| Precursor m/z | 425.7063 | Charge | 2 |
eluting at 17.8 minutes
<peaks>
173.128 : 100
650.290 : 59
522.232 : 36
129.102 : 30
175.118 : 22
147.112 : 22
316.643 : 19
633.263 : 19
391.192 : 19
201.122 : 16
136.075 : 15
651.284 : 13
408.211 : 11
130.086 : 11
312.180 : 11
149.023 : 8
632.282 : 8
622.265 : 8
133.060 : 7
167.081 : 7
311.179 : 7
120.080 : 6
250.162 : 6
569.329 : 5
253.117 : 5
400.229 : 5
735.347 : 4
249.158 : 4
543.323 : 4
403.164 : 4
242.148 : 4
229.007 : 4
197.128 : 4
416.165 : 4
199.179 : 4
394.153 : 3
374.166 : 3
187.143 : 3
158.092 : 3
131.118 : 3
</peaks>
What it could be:
* SLQMSER [0.95]
PTMs: none; Mass error: -4.0 ppm; Share of listed intensity explained: 59%; Bond coverage: 4 of 6; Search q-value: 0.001; From protein: Nebulin (Neb, A0A571BF58); Position in protein: 4168-4174; Measured neutral mass: 849.398 Da; Cleavage: one end was not made by the enzyme
Assigned peaks: {"y1-NH3": 158.092, "a2": 173.128, "y1": 175.118, "b2": 201.122, "int LQ": 242.148, "y5-H2O^2": 316.643, "y3-NH3": 374.166, "y3": 391.192, "y4": 522.232, "y5-H2O": 632.282, "y5-NH3": 633.263, "y5": 650.290}

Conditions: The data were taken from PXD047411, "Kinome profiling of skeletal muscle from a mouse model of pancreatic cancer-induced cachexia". The material is from Mus musculus. The study examines how pancreatic cancer-induced cachexia changes the active kinome of skeletal muscle. Mice received orthotopic pancreatic cancer cells or a sham surgery. Quadriceps muscle was collected when tumour-bearing mice showed cachexia and was profiled by kinase inhibitor bead enrichment and LC-MS/MS. Digestion of the proteins employed trypsin. Fragmentation by HCD; spectra measured on Q Exactive HF.